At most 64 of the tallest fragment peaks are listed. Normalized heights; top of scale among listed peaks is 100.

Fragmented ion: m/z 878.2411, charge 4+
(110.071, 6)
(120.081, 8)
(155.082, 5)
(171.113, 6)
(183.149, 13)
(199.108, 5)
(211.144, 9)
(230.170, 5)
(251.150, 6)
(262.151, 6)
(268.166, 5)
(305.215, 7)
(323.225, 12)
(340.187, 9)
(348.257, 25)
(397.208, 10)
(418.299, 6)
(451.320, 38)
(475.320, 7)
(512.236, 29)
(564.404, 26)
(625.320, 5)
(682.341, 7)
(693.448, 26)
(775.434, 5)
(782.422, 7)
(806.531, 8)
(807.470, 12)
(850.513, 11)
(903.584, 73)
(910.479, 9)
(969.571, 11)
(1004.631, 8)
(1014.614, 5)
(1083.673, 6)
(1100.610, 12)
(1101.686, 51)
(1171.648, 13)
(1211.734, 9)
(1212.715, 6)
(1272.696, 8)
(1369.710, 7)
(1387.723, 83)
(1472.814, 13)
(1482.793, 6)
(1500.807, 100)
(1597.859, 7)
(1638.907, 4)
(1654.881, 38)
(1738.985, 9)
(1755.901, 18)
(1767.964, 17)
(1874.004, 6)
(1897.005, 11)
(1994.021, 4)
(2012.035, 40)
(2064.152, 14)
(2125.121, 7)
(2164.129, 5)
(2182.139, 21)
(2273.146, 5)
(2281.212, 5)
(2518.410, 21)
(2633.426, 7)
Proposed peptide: [TMTpro]-IHISDVMATDLPGLEDLGVQPTPLELK[TMTpro]
Confidence: 99%
Mods: a TMTpro tag on the N-terminus and a TMTpro tag on K27 | Molecular formula: C145[13C]14H263N33[15N]4O48S | Calculated monoisotopic mass: 3508.9348 Da | Mass error: +0.1 ppm | Matched intensity: 80% | Cleavages seen: 22 of 26 | From protein: NADH dehydrogenase [ubiquinone] 1 alpha subcomplex subunit 9, mitochondrial (Ndufa9, Q5BK63) | Position in protein: 322-348 | Taxon: Rattus norvegicus | Order not fixed by the main ion series: H2-V6
Ion assignments:
(110.071, 6) imm H
(120.081, 8) unassigned
(155.082, 5) int PG
(171.113, 6) int GL
(183.149, 13) int LP-CO
(199.108, 5) int PT
(211.144, 9) int LP
(230.170, 5) unassigned
(251.150, 6) int HI
(262.151, 6) unassigned
(268.166, 5) int LPG
(305.215, 7) intact tag
(323.225, 12) unassigned
(340.187, 9) int PLE
(348.257, 25) unassigned
(397.208, 10) int PGLE
(418.299, 6) b_1
(451.320, 38) y_1
(475.320, 7) unassigned
(512.236, 29) int PGLED
(564.404, 26) y_2
(625.320, 5) int PGLEDL
(682.341, 7) unassigned
(693.448, 26) y_3
(775.434, 5) unassigned
(782.422, 7) unassigned
(806.531, 8) y_4
(807.470, 12) y_12(2+)
(850.513, 11) unassigned
(903.584, 73) y_5
(910.479, 9) unassigned
(969.571, 11) b_6
(1004.631, 8) y_6
(1014.614, 5) unassigned
(1083.673, 6) y_7-H2O
(1100.610, 12) b_7
(1101.686, 51) y_7
(1171.648, 13) b_8
(1211.734, 9) y_8-H2O
(1212.715, 6) y_8-NH3
(1272.696, 8) b_9
(1369.710, 7) b_10-H2O
(1387.723, 83) b_10
(1472.814, 13) a_11
(1482.793, 6) b_11-H2O
(1500.807, 100) b_11
(1597.859, 7) b_12
(1638.907, 4) unassigned
(1654.881, 38) b_13
(1738.985, 9) unassigned
(1755.901, 18) unassigned
(1767.964, 17) b_14
(1874.004, 6) unassigned
(1897.005, 11) b_15
(1994.021, 4) b_16-H2O
(2012.035, 40) b_16
(2064.152, 14) unassigned
(2125.121, 7) b_17
(2164.129, 5) b_18-H2O
(2182.139, 21) b_18
(2273.146, 5) unassigned
(2281.212, 5) b_19
(2518.410, 21) unassigned
(2633.426, 7) unassigned

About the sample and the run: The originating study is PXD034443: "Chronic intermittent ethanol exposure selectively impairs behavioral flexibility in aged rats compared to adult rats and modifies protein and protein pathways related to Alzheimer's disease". The material is from Rattus norvegicus. Experimental condition: material: hippocampus; time: aged (70 weeks old at start); tmt mix: ethanol gavage and water gavage rats; fraction: 4. Proteins were subjected to digestion with trypsin. Spectra were acquired on Q Exactive HF.